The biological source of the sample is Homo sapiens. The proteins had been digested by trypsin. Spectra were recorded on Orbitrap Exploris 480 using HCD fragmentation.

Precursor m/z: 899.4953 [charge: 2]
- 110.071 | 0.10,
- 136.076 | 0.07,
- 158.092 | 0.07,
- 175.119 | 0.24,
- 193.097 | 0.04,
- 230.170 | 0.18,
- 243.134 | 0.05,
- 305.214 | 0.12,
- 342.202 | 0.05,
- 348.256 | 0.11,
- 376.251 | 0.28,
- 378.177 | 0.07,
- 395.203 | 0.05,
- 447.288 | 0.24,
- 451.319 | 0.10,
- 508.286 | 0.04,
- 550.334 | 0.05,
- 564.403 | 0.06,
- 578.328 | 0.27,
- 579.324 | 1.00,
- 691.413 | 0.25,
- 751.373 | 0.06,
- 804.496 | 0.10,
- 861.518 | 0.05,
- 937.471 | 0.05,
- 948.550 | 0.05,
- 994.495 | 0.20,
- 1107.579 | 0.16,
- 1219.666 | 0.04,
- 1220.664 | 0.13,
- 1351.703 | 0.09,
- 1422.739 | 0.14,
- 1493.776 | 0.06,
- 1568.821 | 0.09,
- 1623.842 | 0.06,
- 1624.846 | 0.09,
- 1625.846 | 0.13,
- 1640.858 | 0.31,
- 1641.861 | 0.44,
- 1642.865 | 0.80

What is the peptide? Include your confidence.
[+304.2071]-AAMLLGSVGDALGYR
Posterior probability: 99%

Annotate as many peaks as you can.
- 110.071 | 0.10 none,
- 136.076 | 0.07 immonium Y,
- 158.092 | 0.07 y_1-NH3,
- 175.119 | 0.24 y_1,
- 193.097 | 0.04 none,
- 230.170 | 0.18 none,
- 243.134 | 0.05 none,
- 305.214 | 0.12 tag ion,
- 342.202 | 0.05 none,
- 348.256 | 0.11 a_1,
- 376.251 | 0.28 b_1,
- 378.177 | 0.07 y_3-NH3,
- 395.203 | 0.05 y_3,
- 447.288 | 0.24 b_2,
- 451.319 | 0.10 none,
- 508.286 | 0.04 y_4,
- 550.334 | 0.05 a_3,
- 564.403 | 0.06 none,
- 578.328 | 0.27 b_3,
- 579.324 | 1.00 y_5,
- 691.413 | 0.25 b_4,
- 751.373 | 0.06 y_7,
- 804.496 | 0.10 b_5,
- 861.518 | 0.05 b_6,
- 937.471 | 0.05 y_9,
- 948.550 | 0.05 b_7,
- 994.495 | 0.20 y_10,
- 1107.579 | 0.16 y_11,
- 1219.666 | 0.04 b_10,
- 1220.664 | 0.13 y_12,
- 1351.703 | 0.09 y_13,
- 1422.739 | 0.14 y_14,
- 1493.776 | 0.06 none,
- 1568.821 | 0.09 none,
- 1623.842 | 0.06 none,
- 1624.846 | 0.09 none,
- 1625.846 | 0.13 none,
- 1640.858 | 0.31 none,
- 1641.861 | 0.44 none,
- 1642.865 | 0.80 none